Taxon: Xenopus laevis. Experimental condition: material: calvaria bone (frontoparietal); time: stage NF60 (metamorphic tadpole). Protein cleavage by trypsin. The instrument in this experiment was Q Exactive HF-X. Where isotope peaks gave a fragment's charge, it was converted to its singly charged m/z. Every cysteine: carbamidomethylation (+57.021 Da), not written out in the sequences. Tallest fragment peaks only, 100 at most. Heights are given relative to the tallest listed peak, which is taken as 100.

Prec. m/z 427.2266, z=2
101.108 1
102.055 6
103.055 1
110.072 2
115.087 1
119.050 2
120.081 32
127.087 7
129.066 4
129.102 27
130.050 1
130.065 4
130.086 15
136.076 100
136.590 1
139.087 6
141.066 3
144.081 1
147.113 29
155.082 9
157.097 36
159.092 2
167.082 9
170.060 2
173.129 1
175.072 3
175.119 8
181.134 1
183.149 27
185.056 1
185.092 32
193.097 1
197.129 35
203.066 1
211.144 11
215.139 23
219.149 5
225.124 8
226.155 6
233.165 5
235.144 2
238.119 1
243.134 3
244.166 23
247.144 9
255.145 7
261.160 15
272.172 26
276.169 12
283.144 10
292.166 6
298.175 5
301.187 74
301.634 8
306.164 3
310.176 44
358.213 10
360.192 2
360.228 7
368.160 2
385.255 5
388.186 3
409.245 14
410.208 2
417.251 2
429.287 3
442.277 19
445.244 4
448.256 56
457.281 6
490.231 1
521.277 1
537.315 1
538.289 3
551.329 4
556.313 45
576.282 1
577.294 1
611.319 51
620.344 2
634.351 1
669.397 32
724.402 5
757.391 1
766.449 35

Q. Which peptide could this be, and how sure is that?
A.
1) ELYFGPK [0.99]

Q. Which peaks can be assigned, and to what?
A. imm Y at 136.08 | y3 at 301.19 | y4 at 448.26 | y5 at 611.32 | imm F at 120.08 | y1 at 147.11 | y1-H2O at 129.10 | y2 at 244.17 | a2 at 215.14 | y1-NH3 at 130.09 | int(GP) at 155.08 | b2-H2O at 225.12 | int(GP-CO) at 127.09 | a1 at 102.06 | y2-H2O at 226.16 | y6 at 724.40 | b3-H2O at 388.19 | b2 at 243.13 | y5++ at 306.16 | int(YFG) at 368.16 | imm K at 101.11

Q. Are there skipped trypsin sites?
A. It has none.

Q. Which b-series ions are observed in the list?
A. b2.